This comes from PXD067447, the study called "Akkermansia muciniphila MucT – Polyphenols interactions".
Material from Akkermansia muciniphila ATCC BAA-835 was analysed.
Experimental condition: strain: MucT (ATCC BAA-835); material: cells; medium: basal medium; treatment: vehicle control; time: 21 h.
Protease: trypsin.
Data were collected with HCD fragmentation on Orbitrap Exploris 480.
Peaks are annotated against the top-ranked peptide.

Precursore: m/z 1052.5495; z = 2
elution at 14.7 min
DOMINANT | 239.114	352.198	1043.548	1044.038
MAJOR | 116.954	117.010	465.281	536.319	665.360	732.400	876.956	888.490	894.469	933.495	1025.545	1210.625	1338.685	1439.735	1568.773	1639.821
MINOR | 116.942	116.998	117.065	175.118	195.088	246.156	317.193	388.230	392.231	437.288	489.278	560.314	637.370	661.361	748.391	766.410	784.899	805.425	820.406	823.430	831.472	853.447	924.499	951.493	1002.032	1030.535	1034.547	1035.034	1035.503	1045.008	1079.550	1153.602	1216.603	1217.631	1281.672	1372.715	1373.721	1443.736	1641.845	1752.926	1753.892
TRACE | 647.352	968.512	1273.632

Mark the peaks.
175.12: y1 +R; 246.16: y2 +A; 317.19: y3 +A; 388.23: y4 +A; 489.28: y5 +T; 560.31: y6 +A; 661.36: y7 +T; 732.40: y8 +A; 831.47: y9 +V; 888.49: y10 +G; 1025.55: y11 +H; 1153.60: y12 +Q; 1210.63: y13 +G; 1281.67: y14 +A; 1338.69: y15 +G; 1439.74: y16 +T; 1568.77: y17 +E; 784.90: y17^2; 1639.82: y18 +A; 820.41: y18^2; 876.96: y19^2 +I; 933.50: y20^2 +L; 1002.03: y21^2 +H; 239.11: b2 +TH; 352.20: b3 +L; 465.28: b4 +I; 536.32: b5 +A; 665.36: b6 +E; 766.41: b7 +T; 823.43: b8 +G; 894.47: b9 +A; 951.49: b10 +G; 1079.55: b11 +Q; 1216.60: b12 +H; 1273.63: b13 +G; 1372.72: b14 +V; 1443.74: b15 +A; 924.50: y20-H2O^2; 647.35: b6-H2O; 748.39: b7-H2O; 805.43: b8-H2O; 437.29: a4; 637.37: a6; 1043.55: precursor-H2O^2; 1044.04: precursor-NH3^2; 195.09: int. HG; 1373.72: b14 isotope

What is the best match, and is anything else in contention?
THLIAETGAGQHGVATATAAAR - very strong

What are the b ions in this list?
b2, b3, b4, b5, b6, b7, b8, b9, b10, b11, b12, b13, b14 and b15.